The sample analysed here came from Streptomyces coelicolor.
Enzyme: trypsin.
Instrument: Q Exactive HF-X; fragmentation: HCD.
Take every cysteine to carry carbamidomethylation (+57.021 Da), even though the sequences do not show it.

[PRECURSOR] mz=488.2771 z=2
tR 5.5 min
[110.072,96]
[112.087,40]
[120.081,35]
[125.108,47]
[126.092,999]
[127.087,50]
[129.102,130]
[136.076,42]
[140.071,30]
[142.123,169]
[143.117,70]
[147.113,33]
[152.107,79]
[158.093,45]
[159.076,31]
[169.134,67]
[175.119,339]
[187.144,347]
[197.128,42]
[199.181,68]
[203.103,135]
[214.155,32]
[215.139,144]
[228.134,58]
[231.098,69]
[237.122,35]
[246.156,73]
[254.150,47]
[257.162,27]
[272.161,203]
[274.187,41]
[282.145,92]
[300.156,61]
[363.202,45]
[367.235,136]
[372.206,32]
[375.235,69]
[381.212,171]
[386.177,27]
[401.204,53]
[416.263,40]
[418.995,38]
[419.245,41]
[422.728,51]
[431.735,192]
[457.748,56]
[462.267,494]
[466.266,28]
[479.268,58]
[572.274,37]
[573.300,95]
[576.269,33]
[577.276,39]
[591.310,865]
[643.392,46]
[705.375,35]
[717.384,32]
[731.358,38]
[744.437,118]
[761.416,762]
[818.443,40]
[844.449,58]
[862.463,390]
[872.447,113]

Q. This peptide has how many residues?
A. A total of 8 residues.

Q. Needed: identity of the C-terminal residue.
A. Arginine, i.e. R.

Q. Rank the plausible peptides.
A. {"LTK(ac)ESTVR": "confident"}

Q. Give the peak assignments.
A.
112.087 R-17 immonium
126.092 K(ac)-17 immonium
143.117 K(ac) immonium
158.093 y1-17
175.119 y1
187.144 a2
197.128 b2-18
215.139 b2
254.150 int(TK(ac)-18)
257.162 y2-17
272.161 int(TK(ac))
274.187 y2
282.145 int(K(ac)E-18)
300.156 int(K(ac)E)
367.235 b3-18
372.206 y6-18^2
375.235 y3
381.212 y6^2
401.204 int(TK(ac)E)
422.728 y7-18^2
431.735 y7^2
462.267 y4
479.268 precursor-18^2
573.300 y5-18
591.310 y5
761.416 y6
844.449 y7-18
862.463 y7

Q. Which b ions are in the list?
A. b2.

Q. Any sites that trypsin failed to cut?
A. None present.

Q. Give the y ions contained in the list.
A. y1, y2, y3, y4, y5, y6 and y7.

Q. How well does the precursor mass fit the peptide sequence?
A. The calculated value is m/z 488.2771, and the resulting error is 0.0 ppm.